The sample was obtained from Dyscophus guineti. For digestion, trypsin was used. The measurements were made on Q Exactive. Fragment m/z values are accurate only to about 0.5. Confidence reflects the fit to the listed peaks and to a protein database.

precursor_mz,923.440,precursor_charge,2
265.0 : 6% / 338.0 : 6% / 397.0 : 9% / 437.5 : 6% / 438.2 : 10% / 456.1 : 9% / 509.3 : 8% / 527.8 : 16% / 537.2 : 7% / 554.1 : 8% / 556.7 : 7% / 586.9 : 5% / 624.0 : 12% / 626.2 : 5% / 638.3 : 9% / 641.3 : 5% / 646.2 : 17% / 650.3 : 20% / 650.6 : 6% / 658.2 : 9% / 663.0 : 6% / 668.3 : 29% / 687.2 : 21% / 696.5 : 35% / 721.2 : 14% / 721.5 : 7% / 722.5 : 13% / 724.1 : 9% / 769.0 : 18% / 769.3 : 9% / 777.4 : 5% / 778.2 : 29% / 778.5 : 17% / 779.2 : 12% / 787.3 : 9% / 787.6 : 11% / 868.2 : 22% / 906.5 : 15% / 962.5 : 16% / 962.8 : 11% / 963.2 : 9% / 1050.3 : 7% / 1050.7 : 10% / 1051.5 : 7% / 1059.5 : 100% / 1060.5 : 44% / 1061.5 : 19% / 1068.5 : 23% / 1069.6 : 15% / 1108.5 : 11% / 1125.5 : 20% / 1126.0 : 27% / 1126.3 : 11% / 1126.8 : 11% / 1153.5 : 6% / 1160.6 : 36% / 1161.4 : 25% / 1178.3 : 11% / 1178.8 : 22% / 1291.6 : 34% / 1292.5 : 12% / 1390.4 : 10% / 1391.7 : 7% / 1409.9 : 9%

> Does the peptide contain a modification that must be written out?
Modifications to report: none.

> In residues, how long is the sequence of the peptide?
16 residues long.

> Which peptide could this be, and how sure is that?
EYYVMTPALGAPDQYK
ID confidence: confident

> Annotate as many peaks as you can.
650.3 y5; 721.5 y6; 962.5 y9; 1059.5 y10; 1160.6 y11; 1291.6 y12; 646.2 y12++; 777.4 y14++; 456.1 b3; 787.3 b6; 1068.5 b9; 1125.5 b10; 537.2 b4-H2O; 668.3 b5-H2O; 769.3 b6-H2O; 1050.3 b9-H2O; 1391.7 b13-NH3; 265.0 a2; 438.2 b3-H2O or y3; 1060.5 y10 iso1; 1069.6 b9 iso1; 1161.4 y11 iso1; 1292.5 y12 iso1

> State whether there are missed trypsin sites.
None present.

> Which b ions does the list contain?
b3, b6, b9 and b10.

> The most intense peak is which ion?
That peak, m/z 1059.5, is y10: the last 10 residues (PALGAPDQYK), charge 1+.